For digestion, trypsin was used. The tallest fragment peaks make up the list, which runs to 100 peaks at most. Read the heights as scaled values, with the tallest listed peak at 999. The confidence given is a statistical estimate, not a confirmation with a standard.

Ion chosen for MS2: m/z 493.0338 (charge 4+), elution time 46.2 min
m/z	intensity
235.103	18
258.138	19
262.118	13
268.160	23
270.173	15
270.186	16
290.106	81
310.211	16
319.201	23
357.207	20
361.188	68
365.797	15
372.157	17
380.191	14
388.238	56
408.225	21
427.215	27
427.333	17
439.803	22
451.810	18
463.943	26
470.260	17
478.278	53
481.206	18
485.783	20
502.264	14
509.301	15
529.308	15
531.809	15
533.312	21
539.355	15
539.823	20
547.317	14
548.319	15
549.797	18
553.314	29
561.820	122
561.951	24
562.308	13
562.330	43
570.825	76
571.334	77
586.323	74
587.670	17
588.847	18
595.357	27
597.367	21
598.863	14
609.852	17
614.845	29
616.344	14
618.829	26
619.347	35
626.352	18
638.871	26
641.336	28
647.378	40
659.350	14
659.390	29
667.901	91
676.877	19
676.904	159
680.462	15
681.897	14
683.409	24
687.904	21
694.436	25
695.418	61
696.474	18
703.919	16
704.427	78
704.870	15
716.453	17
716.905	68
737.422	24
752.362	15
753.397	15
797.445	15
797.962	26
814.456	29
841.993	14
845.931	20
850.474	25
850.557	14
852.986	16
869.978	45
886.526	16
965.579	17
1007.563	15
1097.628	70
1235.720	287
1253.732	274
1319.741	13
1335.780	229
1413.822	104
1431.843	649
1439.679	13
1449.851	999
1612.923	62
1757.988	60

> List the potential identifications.
LVGSYPVIGIRPTIDGRR
How sure: 0.99
Could also be: none

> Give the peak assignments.
mz,ion
1449.851,y13+
1431.843,y13-H2O+
1235.720,b12-NH3+
1253.732,y11+
1335.780,b13-H2O+
676.904,y12++
561.820,y10-H2O++
667.901,y12-H2O++
570.825,y10++
586.323,y16+++
716.905,y13-NH3++
1612.923,y14+
388.238,y3+
869.978,y16-H2O++
562.330,y10-NH3++
619.347,y17+++
814.456,y7+
427.215,PTID internal
797.962,y14-H2O++
850.474,y15++
533.312,y9-H2O++
357.207,b4+
485.783,y8++
270.186,b3+
310.211,PVI internal
502.264,b5-H2O+
616.344,y5+

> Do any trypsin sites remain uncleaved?
The number of missed sites is 1: after R17.

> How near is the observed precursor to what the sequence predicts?
Compared with the calculated m/z (493.0390), the error amounts to -10.5 ppm.

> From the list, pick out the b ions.
b3 and b4.